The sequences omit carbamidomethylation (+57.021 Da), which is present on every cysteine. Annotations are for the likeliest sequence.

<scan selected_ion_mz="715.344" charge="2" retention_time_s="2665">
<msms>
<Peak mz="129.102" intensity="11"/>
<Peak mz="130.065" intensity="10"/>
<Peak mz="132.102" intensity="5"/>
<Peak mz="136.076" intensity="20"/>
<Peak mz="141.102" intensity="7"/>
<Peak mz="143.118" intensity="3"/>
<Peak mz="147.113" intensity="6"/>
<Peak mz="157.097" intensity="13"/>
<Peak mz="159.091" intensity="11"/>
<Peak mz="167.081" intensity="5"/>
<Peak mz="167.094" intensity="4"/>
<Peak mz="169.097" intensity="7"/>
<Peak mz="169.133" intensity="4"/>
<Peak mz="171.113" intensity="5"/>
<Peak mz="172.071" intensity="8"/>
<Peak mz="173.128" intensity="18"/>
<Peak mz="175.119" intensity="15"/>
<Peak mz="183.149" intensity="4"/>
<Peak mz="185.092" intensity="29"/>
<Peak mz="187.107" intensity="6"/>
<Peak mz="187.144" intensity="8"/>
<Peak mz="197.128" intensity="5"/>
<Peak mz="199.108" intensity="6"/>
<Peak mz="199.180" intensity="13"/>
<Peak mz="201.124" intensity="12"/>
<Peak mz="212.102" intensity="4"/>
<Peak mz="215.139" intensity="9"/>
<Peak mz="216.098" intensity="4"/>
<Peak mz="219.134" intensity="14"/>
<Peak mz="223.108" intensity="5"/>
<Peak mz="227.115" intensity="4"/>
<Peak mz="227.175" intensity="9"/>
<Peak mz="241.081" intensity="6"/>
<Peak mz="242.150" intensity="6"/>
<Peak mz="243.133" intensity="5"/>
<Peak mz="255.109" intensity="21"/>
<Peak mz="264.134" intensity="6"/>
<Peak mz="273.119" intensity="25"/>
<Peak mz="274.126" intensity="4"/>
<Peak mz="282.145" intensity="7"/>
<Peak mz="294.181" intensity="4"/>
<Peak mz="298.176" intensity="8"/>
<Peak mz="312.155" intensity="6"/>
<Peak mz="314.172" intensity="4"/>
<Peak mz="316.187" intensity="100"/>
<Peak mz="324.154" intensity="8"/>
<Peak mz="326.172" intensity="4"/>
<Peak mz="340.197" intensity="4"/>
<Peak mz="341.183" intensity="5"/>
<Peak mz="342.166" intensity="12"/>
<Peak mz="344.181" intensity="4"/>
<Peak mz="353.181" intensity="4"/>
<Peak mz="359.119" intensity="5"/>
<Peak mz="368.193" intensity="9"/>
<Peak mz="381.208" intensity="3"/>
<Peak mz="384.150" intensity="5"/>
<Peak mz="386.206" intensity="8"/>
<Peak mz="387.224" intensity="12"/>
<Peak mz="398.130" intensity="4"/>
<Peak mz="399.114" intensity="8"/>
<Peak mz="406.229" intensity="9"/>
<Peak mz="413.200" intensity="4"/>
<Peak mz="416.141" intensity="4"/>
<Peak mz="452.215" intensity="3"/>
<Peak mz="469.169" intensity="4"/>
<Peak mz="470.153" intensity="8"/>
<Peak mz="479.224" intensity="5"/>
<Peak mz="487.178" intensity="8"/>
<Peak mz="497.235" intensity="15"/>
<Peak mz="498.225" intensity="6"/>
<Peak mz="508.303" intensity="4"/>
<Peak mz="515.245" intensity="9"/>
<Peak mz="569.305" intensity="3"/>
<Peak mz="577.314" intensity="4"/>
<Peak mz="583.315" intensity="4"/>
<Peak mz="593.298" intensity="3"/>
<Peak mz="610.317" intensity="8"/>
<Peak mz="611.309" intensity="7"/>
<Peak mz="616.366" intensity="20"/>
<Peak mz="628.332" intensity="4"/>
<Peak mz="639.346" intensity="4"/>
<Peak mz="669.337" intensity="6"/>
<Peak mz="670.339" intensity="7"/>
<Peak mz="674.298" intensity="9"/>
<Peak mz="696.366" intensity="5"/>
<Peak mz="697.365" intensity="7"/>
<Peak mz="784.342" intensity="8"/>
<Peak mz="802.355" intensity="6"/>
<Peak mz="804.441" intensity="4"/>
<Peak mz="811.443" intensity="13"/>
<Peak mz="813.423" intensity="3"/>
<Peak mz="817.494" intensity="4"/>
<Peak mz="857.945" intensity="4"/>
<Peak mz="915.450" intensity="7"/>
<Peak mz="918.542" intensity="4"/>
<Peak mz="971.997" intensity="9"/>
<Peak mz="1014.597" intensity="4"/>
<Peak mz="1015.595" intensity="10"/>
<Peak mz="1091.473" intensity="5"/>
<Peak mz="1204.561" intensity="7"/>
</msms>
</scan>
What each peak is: 132.102 [y1+ +L] | 219.134 [y2+ +S] | 316.187 [y3+ +P] | 387.224 [y4+ +A] | 674.298 [y7+ +GDD] | 802.355 [y8+ +Q] | 172.071 [b2+ +GN] | 273.119 [b3+ +T] | 386.206 [b4+ +I] | 515.245 [b5+ +E] | 628.332 [b6+ +I] | 201.124 [y2-H2O+] | 298.176 [y3-H2O+] | 784.342 [y8-H2O+] | 255.109 [b3-H2O+] | 368.193 [b4-H2O+] | 497.235 [b5-H2O+] | 498.225 [b5-NH3+] | 610.317 [b6-H2O+] | 611.309 [b6-NH3+] | 326.172 [internal-TIE-H2O] | 344.181 [internal-TIE] | 359.119 [internal-GDDA] | 416.141 [internal-QGDD]
Shortlist:
  GNTIEIQGDDAPSL [99%]
Chemical formula: C59H96N16O25; Theoretical neutral mass: 1428.6733 Da; Matched intensity: 37%; Bonds covered: 10 of 13; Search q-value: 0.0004; Organism: Homo sapiens; Precursor neutral mass: 1428.673 Da; Order not fixed by the main ion series: G1-N2, G8-D10

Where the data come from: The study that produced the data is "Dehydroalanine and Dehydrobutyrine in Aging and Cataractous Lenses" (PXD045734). Origin (species): Homo sapiens. Recorded for this sample: material: lens fiber cells; extract: urea-insoluble fraction; lens region: inner nucleus. Enzyme used for proteolysis: trypsin. MS instrument: Q Exactive | fragmentation: HCD.